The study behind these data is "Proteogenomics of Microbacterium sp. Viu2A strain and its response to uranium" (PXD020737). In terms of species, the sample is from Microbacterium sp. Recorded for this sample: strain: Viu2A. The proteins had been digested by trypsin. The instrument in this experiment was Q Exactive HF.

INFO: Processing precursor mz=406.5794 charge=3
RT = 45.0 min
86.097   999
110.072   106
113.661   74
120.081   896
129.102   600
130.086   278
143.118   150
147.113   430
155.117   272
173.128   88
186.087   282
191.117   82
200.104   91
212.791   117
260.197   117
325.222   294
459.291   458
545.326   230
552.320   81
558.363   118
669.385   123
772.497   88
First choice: GQIFVKGEVIK
Confidence: high
Also possible: none in contention
PTMs: none; Precursor mass error: -1.3 ppm; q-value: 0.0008; Neutral mass: 1216.716 Da; Residues the ladder does not order: G1-Q2, I3-F4, V5-K6, G7-V9
Peak annotations:
  86.097 L/I immonium
  120.081 F immonium
  129.102 y1-18
  130.086 y1-17
  147.113 y1
  186.087 b2
  260.197 y2
  545.326 y5
  772.497 y7